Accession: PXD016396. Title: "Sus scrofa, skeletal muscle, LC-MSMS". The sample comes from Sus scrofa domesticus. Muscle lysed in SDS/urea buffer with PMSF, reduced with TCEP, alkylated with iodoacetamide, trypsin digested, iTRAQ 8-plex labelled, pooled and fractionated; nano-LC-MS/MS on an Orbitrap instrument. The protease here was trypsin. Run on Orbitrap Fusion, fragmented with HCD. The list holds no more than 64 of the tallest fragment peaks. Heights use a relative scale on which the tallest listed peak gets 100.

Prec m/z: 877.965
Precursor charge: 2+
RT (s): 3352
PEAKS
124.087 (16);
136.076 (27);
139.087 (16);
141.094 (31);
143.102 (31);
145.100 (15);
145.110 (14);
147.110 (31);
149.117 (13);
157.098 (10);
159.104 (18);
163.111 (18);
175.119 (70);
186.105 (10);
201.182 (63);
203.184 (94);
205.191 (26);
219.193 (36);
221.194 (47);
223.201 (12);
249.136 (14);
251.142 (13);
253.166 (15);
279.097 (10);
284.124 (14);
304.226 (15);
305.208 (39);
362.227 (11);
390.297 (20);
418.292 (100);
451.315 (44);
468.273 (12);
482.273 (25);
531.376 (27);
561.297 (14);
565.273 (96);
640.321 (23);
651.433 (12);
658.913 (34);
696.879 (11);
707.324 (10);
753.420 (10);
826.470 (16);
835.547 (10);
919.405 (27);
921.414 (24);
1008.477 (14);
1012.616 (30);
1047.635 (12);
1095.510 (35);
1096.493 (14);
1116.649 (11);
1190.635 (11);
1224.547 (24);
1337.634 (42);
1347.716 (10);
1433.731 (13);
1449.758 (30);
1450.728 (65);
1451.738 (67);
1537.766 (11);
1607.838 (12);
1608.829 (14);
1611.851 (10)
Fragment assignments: 175.119 (y1), 390.297 (a1), 418.292 (b1), 531.376 (b2), 565.273 (y4), 1008.477 (y9), 1095.510 (y10), 1224.547 (y11), 1337.634 (y12)
Sequence: (+304.21)-LLESGATVDFQDR
Posterior probability: 0.99
PTMs: an iTRAQ 8-plex tag on the N-terminus; Molecular formula: C69[13C]7H123N20[15N]O26; Share of listed intensity explained: 26%; Order not shown by the fragments: G5-D9, F10-D12